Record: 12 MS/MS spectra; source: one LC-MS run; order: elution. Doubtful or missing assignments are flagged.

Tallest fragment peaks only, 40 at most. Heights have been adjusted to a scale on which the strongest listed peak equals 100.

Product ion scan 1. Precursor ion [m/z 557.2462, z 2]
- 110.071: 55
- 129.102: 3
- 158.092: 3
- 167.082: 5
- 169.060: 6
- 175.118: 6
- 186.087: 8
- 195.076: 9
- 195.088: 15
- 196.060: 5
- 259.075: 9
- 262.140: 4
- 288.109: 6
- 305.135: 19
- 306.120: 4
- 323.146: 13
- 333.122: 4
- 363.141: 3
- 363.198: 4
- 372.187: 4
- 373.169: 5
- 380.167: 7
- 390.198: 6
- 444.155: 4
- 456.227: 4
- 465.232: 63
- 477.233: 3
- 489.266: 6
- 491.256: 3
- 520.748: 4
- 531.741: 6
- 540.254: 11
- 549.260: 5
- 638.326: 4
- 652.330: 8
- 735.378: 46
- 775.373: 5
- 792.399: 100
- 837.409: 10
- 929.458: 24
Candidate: EM(+15.99)GQYVQDK, fairly confident
Explained peaks: 129.102 [y1-H2O]; 259.075 [b2-H2O]; 262.140 [y2]; 372.187 [y3-H2O]; 373.169 [y3-NH3]; 390.198 [y3]; 444.155 [b4-H2O]; 489.266 [y4]; 652.330 [y5]; 837.409 [y7]

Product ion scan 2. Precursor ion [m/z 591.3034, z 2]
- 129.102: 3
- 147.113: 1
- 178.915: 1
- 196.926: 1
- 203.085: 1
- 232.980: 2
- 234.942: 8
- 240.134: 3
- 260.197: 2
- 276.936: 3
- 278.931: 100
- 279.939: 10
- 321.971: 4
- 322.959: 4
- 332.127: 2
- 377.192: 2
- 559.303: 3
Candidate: SRPPM(+15.99)SYSLK, tentative
Explained peaks: 129.102 [y1-H2O]; 147.113 [y1]; 260.197 [y2]; 559.303 [p-CH4SO++]

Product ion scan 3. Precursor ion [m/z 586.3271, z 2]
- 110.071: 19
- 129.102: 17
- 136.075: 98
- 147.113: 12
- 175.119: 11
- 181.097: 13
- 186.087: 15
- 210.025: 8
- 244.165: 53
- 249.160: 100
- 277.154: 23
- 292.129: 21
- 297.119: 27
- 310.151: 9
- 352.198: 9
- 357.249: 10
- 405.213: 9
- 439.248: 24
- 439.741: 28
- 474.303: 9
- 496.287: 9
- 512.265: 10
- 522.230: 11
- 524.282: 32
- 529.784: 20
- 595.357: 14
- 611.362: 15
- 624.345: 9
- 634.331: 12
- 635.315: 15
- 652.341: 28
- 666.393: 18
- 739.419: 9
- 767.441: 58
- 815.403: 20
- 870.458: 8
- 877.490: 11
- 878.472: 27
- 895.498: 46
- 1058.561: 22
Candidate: IYQTATHLPK, confident
Explained peaks: 110.071 [imm(H)]; 129.102 [y1-H2O]; 136.075 [imm(Y)]; 147.113 [y1]; 244.165 [y2]; 249.160 [a2]; 277.154 [b2]; 292.129 [internal YQ]; 310.151 [internal ATH]; 352.198 [internal THL]; 357.249 [y3]; 405.213 [b3]; 439.248 [y8-H2O++]; 439.741 [y8-NH3++]; 529.784 [y9++]; 595.357 [y5]; 666.393 [y6]; 767.441 [y7]; 815.403 [b7]; 877.490 [y8-H2O]; 878.472 [y8-NH3]; 895.498 [y8]; 1058.561 [y9]

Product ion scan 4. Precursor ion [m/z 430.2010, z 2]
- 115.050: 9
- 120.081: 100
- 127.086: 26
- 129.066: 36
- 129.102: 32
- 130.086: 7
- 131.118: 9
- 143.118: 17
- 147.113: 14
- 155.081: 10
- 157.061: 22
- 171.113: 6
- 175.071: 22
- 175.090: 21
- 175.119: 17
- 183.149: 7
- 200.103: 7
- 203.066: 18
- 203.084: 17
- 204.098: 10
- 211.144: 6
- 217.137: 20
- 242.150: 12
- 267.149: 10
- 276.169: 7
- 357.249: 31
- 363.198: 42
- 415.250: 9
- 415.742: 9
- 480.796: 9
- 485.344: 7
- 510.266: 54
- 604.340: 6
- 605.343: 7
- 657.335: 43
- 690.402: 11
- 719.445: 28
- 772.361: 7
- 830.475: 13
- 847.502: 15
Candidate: SDFFSTR, confident
Explained peaks: 120.081 [imm(F)]; 175.071 [a2]; 175.119 [y1]; 203.066 [b2]; 276.169 [y2]; 363.198 [y3]; 510.266 [y4]; 657.335 [y5]; 772.361 [y6]
Likely co-fragmented peptide: GAAMLQSFKPIK, charge 3, m/z 430.91; its peaks: 129.066 [b2]; 147.113 [y1]; 200.103 [b3]; 357.249 [y3]; 485.344 [y4]; 719.445 [y6]; 847.502 [y7]

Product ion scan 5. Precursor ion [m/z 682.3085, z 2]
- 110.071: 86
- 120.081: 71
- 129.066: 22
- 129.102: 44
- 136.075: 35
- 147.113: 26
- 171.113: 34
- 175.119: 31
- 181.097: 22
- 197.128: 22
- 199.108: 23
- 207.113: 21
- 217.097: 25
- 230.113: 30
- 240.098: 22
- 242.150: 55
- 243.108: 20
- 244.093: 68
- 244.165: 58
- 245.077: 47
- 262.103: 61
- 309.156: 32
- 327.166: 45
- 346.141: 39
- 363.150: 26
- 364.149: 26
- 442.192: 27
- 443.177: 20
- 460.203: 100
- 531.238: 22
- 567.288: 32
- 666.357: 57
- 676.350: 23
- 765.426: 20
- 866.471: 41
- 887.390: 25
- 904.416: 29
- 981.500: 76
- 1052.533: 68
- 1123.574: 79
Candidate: FSELNQNAPTQD, confident
Explained peaks: 120.081 [imm(F)]; 207.113 [a2]; 217.097 [b2-H2O]; 244.093 [y2-H2O]; 245.077 [y2-NH3]; 262.103 [y2]; 309.156 [internal PTQ-H2O]; 327.166 [internal PTQ]; 346.141 [b3-H2O]; 363.150 [y3]; 364.149 [b3]; 442.192 [y4-H2O]; 443.177 [y4-NH3]; 460.203 [y4]; 531.238 [y5]; 887.390 [y8]; 904.416 [b8]
Likely co-fragmented peptide: AAVAADTVVGYTAR, charge 2, m/z 682.86; its peaks: 175.119 [y1]; 242.150 [b3]; 567.288 [y5]; 666.357 [y6]; 765.426 [y7]; 866.471 [y8]; 981.500 [y9]; 1052.533 [y10]; 1123.574 [y11]

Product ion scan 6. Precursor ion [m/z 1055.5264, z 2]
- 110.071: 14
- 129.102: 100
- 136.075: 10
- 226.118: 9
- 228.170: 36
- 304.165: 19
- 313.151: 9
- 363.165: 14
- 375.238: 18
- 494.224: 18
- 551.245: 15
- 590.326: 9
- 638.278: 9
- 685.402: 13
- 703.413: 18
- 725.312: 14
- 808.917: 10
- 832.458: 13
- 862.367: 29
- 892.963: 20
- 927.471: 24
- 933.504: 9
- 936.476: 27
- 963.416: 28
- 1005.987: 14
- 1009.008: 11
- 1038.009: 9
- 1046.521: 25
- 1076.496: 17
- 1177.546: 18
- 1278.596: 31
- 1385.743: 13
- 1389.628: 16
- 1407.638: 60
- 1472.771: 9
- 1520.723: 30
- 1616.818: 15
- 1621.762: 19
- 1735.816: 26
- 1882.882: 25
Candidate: VKFNTIETTLTHSSGPASYG, confident
Explained peaks: 110.071 [imm(H)]; 136.075 [imm(Y)]; 226.118 [internal GPA]; 228.170 [b2]; 313.151 [internal SGPA]; 363.165 [internal FNT]; 375.238 [b3]; 494.224 [y5]; 551.245 [y6]; 590.326 [b5]; 638.278 [y7]; 685.402 [b6-H2O]; 703.413 [b6]; 725.312 [y8]; 808.917 [b15++]; 832.458 [b7]; 862.367 [y9]; 892.963 [b17++]; 927.471 [b18-H2O++]; 933.504 [b8]; 936.476 [b18++]; 963.416 [y10]; 1005.987 [y19++]; 1009.008 [b19-H2O++]; 1046.521 [p-H2O++]; 1076.496 [y11]; 1177.546 [y12]; 1278.596 [y13]; 1385.743 [b12]; 1389.628 [y14-H2O]; 1407.638 [y14]; 1472.771 [b13]; 1520.723 [y15]; 1616.818 [b15]; 1621.762 [y16]; 1735.816 [y17]; 1882.882 [y18]

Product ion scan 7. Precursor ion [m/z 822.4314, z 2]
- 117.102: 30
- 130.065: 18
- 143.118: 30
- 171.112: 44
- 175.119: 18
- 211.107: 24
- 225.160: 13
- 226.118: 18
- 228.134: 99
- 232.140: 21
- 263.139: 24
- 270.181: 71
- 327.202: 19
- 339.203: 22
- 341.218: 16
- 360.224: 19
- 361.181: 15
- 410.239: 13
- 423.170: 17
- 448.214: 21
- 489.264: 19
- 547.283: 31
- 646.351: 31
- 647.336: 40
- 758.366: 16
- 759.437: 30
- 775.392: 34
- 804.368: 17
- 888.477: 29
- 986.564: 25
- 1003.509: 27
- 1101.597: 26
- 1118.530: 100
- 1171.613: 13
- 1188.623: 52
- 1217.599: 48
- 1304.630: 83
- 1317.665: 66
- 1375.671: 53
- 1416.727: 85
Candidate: VQVESDNLLVVSGER, confident
Explained peaks: 175.119 [y1]; 211.107 [b2-NH3]; 228.134 [b2]; 327.202 [b3]; 361.181 [y3]; 448.214 [y4]; 547.283 [y5]; 646.351 [y6]; 759.437 [y7]; 986.564 [y9]; 1101.597 [y10]; 1188.623 [y11]; 1317.665 [y12]; 1416.727 [y13]
Likely co-fragmented peptide: GLVASVDDLQSAEAAAK, charge 2, m/z 822.93; its peaks: 171.112 [b2]; 270.181 [b3]; 341.218 [b4]; 360.224 [y4]; 489.264 [y5]; 647.336 [y7]; 775.392 [y8]; 888.477 [y9]; 1003.509 [y10]; 1118.530 [y11]; 1217.599 [y12]; 1304.630 [y13]; 1375.671 [y14]

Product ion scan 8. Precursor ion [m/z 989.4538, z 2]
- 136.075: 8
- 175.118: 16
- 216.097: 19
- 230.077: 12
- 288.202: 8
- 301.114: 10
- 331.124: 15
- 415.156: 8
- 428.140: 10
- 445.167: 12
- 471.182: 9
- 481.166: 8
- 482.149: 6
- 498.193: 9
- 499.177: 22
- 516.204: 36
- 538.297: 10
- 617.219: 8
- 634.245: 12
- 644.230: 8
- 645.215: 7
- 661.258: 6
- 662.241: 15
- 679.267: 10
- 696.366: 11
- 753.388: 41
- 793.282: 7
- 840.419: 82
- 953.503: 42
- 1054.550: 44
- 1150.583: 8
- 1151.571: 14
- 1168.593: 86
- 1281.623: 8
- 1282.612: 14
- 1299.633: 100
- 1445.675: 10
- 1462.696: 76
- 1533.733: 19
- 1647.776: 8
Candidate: TNDNAYMNTLSGGTSYLR, confident
Explained peaks: 136.075 [imm(Y)]; 175.118 [y1]; 216.097 [b2]; 230.077 [internal ND]; 288.202 [y2]; 301.114 [internal DNA]; 331.124 [b3]; 415.156 [internal NDNA]; 428.140 [b4-NH3]; 445.167 [b4]; 498.193 [b5-H2O]; 499.177 [b5-NH3]; 516.204 [b5]; 538.297 [y4]; 661.258 [b6-H2O]; 662.241 [b6-NH3]; 679.267 [b6]; 696.366 [y6]; 753.388 [y7]; 793.282 [b7-NH3]; 840.419 [y8]; 953.503 [y9]; 1054.550 [y10]; 1150.583 [y11-H2O]; 1151.571 [y11-NH3]; 1168.593 [y11]; 1281.623 [y12-H2O]; 1282.612 [y12-NH3]; 1299.633 [y12]; 1445.675 [y13-NH3]; 1462.696 [y13]; 1533.733 [y14]; 1647.776 [y15]

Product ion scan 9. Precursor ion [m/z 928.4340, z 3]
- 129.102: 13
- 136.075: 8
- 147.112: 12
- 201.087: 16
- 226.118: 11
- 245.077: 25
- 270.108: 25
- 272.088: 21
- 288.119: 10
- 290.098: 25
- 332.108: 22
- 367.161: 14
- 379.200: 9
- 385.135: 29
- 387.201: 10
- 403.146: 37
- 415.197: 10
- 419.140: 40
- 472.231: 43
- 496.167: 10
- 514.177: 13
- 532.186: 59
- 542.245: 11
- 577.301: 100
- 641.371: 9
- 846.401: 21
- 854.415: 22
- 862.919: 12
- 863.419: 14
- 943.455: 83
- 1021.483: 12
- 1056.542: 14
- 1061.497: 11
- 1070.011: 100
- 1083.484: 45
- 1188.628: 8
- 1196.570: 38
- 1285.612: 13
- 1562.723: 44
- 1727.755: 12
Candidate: (+42.01)-ASSDELPGPYPARDGGDIPPGDPTTMK, confident
Explained peaks: 129.102 [y1-H2O]; 136.075 [imm(Y)]; 147.112 [y1]; 201.087 [b2]; 245.077 [internal DE]; 270.108 [b3-H2O]; 272.088 [internal SSD-H2O]; 288.119 [b3]; 290.098 [internal SSD]; 332.108 [internal SDE]; 367.161 [internal PPGD]; 379.200 [y3]; 385.135 [b4-H2O]; 403.146 [b4]; 415.197 [internal PGPY]; 419.140 [internal SSDE]; 472.231 [y9++]; 514.177 [b5-H2O]; 532.186 [b5]; 577.301 [y5]; 846.401 [y8]; 862.919 [y17++]; 863.419 [y17++ iso1]; 943.455 [y9]; 1021.483 [y20++]; 1056.542 [y10]; 1061.497 [y21-NH3++]; 1070.011 [y21++]; 1285.612 [y13]; 1727.755 [b17]

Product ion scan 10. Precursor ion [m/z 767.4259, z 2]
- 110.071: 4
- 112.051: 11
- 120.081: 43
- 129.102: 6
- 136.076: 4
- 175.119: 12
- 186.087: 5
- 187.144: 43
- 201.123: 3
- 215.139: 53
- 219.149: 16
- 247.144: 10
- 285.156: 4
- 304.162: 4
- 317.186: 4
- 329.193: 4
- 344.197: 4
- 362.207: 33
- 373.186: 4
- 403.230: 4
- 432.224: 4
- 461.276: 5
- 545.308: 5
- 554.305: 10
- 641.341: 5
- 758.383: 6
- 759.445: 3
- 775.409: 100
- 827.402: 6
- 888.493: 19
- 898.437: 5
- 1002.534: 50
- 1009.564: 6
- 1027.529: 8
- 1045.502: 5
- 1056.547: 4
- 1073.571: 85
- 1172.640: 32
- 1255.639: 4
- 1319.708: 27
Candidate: TLFVANLPFQVER, confident
Explained peaks: 120.081 [imm(F)]; 175.119 [y1]; 186.087 [internal AN]; 187.144 [a2]; 215.139 [b2]; 219.149 [internal FV-CO]; 247.144 [internal FV]; 285.156 [internal VAN]; 304.162 [y2]; 344.197 [b3-H2O]; 362.207 [b3]; 373.186 [internal PFQ]; 403.230 [y3]; 432.224 [internal FVAN]; 461.276 [b4]; 758.383 [y6-NH3]; 759.445 [b7]; 775.409 [y6]; 888.493 [y7]; 1002.534 [y8]; 1056.547 [y9-NH3]; 1073.571 [y9]; 1172.640 [y10]; 1319.708 [y11]

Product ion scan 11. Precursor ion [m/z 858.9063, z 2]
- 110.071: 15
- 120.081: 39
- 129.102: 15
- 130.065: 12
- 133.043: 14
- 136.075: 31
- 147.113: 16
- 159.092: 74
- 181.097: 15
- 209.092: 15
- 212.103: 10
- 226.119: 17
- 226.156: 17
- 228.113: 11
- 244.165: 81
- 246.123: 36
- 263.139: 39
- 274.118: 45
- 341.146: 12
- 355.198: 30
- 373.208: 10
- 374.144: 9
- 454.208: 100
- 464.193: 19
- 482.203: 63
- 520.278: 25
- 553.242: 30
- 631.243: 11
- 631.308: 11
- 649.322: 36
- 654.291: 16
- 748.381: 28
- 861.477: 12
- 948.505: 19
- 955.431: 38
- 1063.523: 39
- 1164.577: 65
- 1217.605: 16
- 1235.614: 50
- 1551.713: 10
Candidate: (-17.03)-QPSWATDSLVEFEPK, confident
Explained peaks: 120.081 [imm(F)]; 129.102 [y1-H2O]; 147.113 [y1]; 159.092 [imm(W)]; 181.097 [a2]; 209.092 [b2]; 226.156 [y2-H2O]; 244.165 [y2]; 246.123 [internal SW-CO]; 274.118 [internal SW]; 355.198 [y3-H2O]; 373.208 [y3]; 454.208 [a4]; 464.193 [b4-H2O]; 482.203 [b4]; 520.278 [y4]; 553.242 [b5]; 631.308 [y5-H2O]; 649.322 [y5]; 654.291 [b6]; 748.381 [y6]; 861.477 [y7]; 948.505 [y8]; 1063.523 [y9]; 1164.577 [y10]; 1217.605 [y11-H2O]; 1235.614 [y11]

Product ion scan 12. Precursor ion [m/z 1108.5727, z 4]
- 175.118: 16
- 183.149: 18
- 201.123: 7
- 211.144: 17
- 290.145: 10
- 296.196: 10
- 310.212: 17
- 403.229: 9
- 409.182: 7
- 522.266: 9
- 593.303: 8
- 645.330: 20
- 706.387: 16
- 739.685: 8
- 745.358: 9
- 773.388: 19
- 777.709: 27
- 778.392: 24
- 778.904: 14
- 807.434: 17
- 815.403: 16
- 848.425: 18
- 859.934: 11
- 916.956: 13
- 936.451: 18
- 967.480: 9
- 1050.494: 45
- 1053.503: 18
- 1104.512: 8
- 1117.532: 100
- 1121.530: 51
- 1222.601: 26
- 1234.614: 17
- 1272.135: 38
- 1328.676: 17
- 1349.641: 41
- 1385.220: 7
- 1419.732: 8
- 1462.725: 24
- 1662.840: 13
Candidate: HGDVIAITPGSAHWIYNTGDQPLVIISLLDIANYQNQLDR, confident
Explained peaks: 175.118 [y1]; 183.149 [internal PL-CO]; 201.123 [internal IS]; 211.144 [internal PL]; 290.145 [y2]; 310.212 [internal PLV]; 403.229 [y3]; 409.182 [b4]; 522.266 [b5]; 593.303 [b6]; 645.330 [y5]; 706.387 [b7]; 745.358 [b21+++]; 773.388 [y6]; 777.709 [b22+++]; 807.434 [b8]; 815.403 [b23+++]; 848.425 [b24+++]; 859.934 [b16++]; 916.956 [b17++]; 936.451 [y7]; 967.480 [b18++]; 1050.494 [y8]; 1053.503 [b20++]; 1104.512 [y9-NH3]; 1117.532 [b21++]; 1121.530 [y9]; 1222.601 [b23++]; 1234.614 [y10]; 1272.135 [b24++]; 1328.676 [b25++]; 1349.641 [y11]; 1385.220 [b26++]; 1419.732 [b39+++]; 1462.725 [y12]; 1662.840 [y14]

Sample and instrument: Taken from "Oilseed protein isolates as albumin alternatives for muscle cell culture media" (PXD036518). The study tests bulk oilseed protein isolates from rapeseed, cottonseed and soybean as cheap replacements for recombinant albumin in serum-free media for bovine muscle stem cells. The isolates were characterized by shotgun proteomics to relate their protein composition to their function in culture. Sample conditions: organism: Brassica napus; material: rapeseed protein isolate; extract: alkaline extraction, acid precipitation, soluble at pH 7.2, ultrafiltration 3 kDa. enzyme=trypsin. The measurements used Orbitrap Exploris 480 as the mass spectrometer and HCD for fragmentation.